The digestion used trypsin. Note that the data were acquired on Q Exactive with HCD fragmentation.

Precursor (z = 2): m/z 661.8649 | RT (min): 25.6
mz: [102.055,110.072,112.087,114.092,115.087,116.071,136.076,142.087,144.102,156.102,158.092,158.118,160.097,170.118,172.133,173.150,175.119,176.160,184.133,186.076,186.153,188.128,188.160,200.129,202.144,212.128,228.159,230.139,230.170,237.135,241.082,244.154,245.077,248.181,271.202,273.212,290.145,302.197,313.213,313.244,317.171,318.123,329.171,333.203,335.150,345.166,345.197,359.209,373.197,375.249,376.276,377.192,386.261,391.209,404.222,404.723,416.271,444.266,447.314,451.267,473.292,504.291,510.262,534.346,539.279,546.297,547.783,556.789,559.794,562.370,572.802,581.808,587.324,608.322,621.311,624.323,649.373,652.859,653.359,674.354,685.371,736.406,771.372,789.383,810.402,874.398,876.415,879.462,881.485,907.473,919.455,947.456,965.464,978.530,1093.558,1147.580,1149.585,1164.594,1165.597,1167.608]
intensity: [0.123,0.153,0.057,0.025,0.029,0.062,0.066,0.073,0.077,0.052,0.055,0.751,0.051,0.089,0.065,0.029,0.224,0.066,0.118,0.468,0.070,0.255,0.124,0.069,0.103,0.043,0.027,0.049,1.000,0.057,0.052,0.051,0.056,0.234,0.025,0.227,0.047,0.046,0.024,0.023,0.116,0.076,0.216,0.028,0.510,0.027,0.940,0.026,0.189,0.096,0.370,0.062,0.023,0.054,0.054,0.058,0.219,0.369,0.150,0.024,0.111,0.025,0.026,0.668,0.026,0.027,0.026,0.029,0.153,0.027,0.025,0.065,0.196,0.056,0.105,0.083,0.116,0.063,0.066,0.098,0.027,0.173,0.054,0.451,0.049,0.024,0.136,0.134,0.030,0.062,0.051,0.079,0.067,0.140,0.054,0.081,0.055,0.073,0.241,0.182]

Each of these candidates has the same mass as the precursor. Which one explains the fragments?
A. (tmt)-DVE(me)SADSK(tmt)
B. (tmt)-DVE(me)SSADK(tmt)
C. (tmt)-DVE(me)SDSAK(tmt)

C.

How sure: 90%
Identified fragments: {"tag ion": 230.170, "b1": 345.197, "y1": 376.276, "a2": 416.271, "b2": 444.266, "y2": 447.314, "y3": 534.346, "b3": 587.324, "y4": 649.373, "parent-H2O²⁺": 652.859, "parent-H2O²⁺ 13C": 653.359, "b4": 674.354, "y5": 736.406, "b5-H2O": 771.372, "b5": 789.383, "b6": 876.415, "y6": 879.462, "a7": 919.455, "b7": 947.456, "y7": 978.530}